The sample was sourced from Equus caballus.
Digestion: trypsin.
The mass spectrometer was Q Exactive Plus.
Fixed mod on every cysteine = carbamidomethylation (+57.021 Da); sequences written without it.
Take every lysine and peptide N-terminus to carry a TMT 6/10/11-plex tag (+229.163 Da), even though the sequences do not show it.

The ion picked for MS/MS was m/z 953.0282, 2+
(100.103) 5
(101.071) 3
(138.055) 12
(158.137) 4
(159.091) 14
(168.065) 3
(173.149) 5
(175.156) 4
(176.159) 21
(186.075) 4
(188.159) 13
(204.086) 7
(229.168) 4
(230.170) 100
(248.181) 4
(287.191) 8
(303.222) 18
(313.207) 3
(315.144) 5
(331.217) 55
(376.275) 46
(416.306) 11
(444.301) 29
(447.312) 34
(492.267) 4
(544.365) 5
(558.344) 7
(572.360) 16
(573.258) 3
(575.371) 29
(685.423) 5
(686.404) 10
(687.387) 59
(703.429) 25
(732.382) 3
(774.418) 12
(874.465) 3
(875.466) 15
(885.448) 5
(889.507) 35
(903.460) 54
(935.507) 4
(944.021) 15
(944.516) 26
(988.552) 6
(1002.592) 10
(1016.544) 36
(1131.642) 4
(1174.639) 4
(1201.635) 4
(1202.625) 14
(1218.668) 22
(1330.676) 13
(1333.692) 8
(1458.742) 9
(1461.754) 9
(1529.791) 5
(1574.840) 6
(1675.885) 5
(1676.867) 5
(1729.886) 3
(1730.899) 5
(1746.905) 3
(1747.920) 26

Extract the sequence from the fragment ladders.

Precursor record: m/z 953.0282 | charge 2+ | neutral mass 1904.042 Da.

Reading from the C-terminal end, the y series starts at water plus a proton (19.018):
y1 376.275: +357.257 = K(+229.16)
y2 447.312: +71.037 = A
y3 575.371: +128.059 = Q
y4 703.429: +128.058 = Q
y5 889.507: +186.078 = W
y6 1002.592: +113.085 = L/I
y7 1131.642: +129.050 = E
y8 1218.668: +87.026 = S
y9 1333.692: +115.024 = D
y10 1461.754: +128.062 = Q
y11 1574.840: +113.086 = L/I
Last y ion to whole peptide (MH+): 330.21 = T with the terminal +229.16

Reading from the N-terminal end, the b series starts at a proton (1.007):
b1 331.217: +330.210 = T with the terminal +229.16
b2 444.301: +113.084 = L/I
b3 572.360: +128.059 = Q
b4 687.387: +115.027 = D
b5 774.418: +87.031 = S
b6 903.460: +129.042 = E
b7 1016.544: +113.084 = L/I
b8 1202.625: +186.081 = W
b9 1330.676: +128.051 = Q
b10 1458.742: +128.066 = Q
b11 1529.791: +71.049 = A
Step from the last b ion to MH+ less water: 357.25 = K(+229.16)

The matching peptide is TIQDSEIWQQAK; 1904.041 Da is its calculated mass. Caveat: nothing in these steps tells L from I.

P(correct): 0.99
Annotation:
230.17,tag ion
687.39,b4
331.22,b1
903.46,b6
376.28,y1
1016.54,b7
889.51,y5
447.31,y2
575.37,y3
444.30,b2
944.52,prec-NH3++
703.43,y4
1218.67,y8
303.22,a1
572.36,b3
944.02,prec-H2O++
875.47,a6
159.09,immonium W
1202.63,b8
1330.68,b9
774.42,b5
416.31,a2
1002.59,y6
686.40,y4-NH3
1461.75,y10
1458.74,b10
1333.69,y9
558.34,y3-NH3
1574.84,y11
988.55,a7
544.37,a3
685.42,y4-H2O
885.45,b6-H2O
1529.79,b11
315.14,int. WQ
1131.64,y7
1201.64,y8-NH3
101.07,immonium Q